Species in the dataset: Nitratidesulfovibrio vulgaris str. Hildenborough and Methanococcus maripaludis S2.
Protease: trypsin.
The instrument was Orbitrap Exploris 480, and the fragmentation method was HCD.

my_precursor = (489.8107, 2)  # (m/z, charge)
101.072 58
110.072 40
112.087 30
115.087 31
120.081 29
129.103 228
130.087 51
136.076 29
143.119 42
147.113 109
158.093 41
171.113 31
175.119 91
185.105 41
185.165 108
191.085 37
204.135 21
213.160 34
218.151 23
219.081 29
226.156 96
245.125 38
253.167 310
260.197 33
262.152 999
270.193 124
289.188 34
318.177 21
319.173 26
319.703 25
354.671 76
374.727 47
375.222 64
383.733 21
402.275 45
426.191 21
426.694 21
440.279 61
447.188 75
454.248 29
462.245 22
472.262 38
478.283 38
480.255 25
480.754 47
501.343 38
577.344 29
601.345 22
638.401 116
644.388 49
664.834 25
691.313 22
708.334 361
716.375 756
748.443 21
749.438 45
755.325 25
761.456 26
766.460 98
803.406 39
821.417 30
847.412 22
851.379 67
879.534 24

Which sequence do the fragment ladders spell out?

The precursor appears at m/z 489.8107 with charge 2+; its neutral mass is 977.607 Da.

The y ladder begins at 19.018 (water plus a proton) and is read from the C-terminus:
y1 147.113: +128.095 = K
y2 218.151: +71.038 = A
y3 289.188: +71.037 = A
y4 402.275: +113.087 = L/I
y5 501.343: +99.068 = V
y6 638.401: +137.058 = H
y7 766.460: +128.059 = Q
y8 879.534: +113.074 = L/I
Going from the last y ion to the whole peptide (MH+): 99.08 = V

From the N-terminus, the b series, with one proton (1.007) as its origin:
b2 213.160: +212.153 = perhaps L/I + V (order unknown)
b4 478.283: +265.123 = perhaps H + Q (order unknown)
b5 577.344: +99.061 = V

Record: peptide VLQHVLAAK, matched; mass 977.602 Da, calculated. Telling L from I takes more than these masses.

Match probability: 0.99
Explained peaks: 129.103 -> y1-H2O, 638.401 -> y6, 147.113 -> y1, 185.165 -> a2, 766.460 -> y7, 375.222 -> y7-NH3²⁺, 440.279 -> y8²⁺, 101.072 -> Q immonium, 130.087 -> y1-NH3, 749.438 -> y7-NH3, 402.275 -> y4, 110.072 -> H immonium, 501.343 -> y5, 478.283 -> b4, 213.160 -> b2, 289.188 -> y3, 577.344 -> b5, 319.703 -> y6²⁺, 879.534 -> y8, 218.151 -> y2, 383.733 -> y7²⁺